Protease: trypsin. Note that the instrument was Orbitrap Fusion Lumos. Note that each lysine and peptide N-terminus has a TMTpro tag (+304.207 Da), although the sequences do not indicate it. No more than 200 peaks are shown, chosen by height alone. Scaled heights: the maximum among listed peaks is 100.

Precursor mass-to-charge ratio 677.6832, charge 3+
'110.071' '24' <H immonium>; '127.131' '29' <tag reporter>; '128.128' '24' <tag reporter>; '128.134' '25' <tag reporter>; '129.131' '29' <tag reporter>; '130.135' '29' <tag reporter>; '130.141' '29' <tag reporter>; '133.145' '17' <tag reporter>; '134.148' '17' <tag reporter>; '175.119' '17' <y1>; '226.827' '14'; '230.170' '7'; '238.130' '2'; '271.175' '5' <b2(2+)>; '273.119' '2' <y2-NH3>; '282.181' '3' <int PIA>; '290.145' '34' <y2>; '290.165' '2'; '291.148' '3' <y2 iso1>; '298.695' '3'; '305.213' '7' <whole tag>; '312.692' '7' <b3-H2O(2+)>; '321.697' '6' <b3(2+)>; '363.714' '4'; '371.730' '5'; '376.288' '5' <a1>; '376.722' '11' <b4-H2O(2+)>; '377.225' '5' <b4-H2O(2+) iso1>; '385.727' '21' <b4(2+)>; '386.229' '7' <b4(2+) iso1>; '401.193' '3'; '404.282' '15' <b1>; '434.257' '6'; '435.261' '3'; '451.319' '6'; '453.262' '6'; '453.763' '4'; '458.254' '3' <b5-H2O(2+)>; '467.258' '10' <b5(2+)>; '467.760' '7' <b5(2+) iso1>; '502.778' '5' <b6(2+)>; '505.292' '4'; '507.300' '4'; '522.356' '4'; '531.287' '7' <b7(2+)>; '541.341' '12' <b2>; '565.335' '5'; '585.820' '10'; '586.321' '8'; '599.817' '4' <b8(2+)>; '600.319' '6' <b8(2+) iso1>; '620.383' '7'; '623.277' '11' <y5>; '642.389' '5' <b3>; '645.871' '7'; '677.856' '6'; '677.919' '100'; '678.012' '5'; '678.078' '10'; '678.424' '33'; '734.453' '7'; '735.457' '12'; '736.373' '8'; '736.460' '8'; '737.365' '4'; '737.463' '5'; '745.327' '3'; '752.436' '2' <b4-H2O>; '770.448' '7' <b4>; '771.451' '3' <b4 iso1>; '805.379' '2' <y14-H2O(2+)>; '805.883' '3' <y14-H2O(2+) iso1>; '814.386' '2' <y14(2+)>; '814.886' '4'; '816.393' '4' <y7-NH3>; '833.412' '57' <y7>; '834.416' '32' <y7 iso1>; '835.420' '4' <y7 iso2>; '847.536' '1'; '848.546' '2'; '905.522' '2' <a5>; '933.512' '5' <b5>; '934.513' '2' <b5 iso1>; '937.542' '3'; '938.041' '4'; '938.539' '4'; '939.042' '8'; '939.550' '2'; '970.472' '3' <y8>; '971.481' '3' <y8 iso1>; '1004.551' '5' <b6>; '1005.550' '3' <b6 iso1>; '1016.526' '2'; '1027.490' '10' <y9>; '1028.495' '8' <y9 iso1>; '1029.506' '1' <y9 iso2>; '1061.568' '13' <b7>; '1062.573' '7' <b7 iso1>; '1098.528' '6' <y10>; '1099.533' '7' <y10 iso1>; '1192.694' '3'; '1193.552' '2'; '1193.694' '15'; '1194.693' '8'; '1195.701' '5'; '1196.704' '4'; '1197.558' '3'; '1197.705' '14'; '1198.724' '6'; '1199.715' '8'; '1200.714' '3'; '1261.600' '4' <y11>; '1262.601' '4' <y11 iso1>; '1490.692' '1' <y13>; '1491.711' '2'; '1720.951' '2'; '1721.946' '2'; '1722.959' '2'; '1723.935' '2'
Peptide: VHTQYAGHPIAFDDR
Assignment confidence: confident
Modifications: only the fixed ones; Monoisotopic mass: 2030.0295 Da; Bond coverage: 11 of 14; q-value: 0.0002; Measured neutral mass: 2030.028 Da; Residues the ladder does not order: P9-I10, A11-D13